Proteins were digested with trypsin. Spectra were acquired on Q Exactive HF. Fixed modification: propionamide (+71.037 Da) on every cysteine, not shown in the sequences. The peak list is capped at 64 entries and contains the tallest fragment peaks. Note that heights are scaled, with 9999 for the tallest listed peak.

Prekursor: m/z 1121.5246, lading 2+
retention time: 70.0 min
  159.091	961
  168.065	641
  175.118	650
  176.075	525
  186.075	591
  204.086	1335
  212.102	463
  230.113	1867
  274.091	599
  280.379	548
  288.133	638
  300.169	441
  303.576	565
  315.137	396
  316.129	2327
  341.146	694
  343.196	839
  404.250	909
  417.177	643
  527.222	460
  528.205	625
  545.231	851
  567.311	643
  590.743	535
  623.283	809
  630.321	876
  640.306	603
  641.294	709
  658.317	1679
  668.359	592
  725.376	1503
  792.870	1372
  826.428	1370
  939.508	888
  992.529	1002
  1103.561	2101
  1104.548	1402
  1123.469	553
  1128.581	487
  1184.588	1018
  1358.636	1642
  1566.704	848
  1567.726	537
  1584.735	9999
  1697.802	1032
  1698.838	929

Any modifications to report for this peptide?
No modifications to list.

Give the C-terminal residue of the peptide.
That is lysine (K).

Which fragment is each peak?
  159.09 imm(W)
  212.10 int TQ-H2O
  230.11 int TQ
  288.13 a2
  316.13 b2
  343.20 int TQL
  404.25 y4
  417.18 b3
  527.22 b4-H2O
  528.21 b4-NH3
  545.23 b4
  567.31 y5
  630.32 a5
  640.31 b5-H2O
  641.29 b5-NH3
  658.32 b5
  668.36 y6
  725.38 y7
  792.87 y15 2+
  826.43 y8
  939.51 y9
  1184.59 y12
  1358.64 y13
  1566.70 y15-H2O
  1567.73 y15-NH3
  1584.74 y15
  1697.80 y16

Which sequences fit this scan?
WETQLPECGGMLTGTYGSIK
Conf.: 0.99

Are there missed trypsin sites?
Missed sites: 0.

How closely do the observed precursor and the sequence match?
The calculated m/z equals 1121.5296; accordingly, the error equals -4.4 ppm.